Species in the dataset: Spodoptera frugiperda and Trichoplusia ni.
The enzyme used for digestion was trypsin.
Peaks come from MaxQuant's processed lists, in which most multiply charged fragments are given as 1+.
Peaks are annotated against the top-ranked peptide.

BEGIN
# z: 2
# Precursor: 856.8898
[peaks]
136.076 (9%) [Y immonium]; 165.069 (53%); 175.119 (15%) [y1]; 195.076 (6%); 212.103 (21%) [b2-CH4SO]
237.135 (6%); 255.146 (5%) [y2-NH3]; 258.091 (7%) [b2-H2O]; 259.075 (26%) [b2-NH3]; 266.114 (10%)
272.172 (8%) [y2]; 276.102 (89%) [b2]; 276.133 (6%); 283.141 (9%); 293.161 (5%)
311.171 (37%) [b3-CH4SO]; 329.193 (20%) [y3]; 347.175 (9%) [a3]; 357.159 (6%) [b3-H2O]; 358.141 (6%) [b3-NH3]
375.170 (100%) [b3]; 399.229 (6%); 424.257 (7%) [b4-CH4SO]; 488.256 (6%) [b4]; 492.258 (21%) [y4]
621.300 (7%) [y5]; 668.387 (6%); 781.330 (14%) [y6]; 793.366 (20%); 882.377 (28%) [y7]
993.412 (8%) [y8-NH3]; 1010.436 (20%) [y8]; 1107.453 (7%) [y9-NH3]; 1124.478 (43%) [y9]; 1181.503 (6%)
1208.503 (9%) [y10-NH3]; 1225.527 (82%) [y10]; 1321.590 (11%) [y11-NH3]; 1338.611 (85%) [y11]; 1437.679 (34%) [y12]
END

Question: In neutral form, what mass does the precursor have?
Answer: Neutral mass = 2 × (m/z − 1.00728) = 1711.765 Da.

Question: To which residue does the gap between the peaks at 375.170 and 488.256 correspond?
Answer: Between the peaks lies a gap of 113.086, matching leucine or isoleucine (L/I), for which the residue mass is 113.084.

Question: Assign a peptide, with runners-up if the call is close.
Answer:
1) M(+15.99)QVLTNQTC(+57.02)EYGPR (confidence 99%)

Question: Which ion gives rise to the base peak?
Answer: m/z 375.170 is due to b3, that is, the first 3 residues (MQV), charge 1+.

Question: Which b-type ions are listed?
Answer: b2, b3 and b4.

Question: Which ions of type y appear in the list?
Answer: y1, y2, y3, y4, y5, y6, y7, y8, y9, y10, y11 and y12.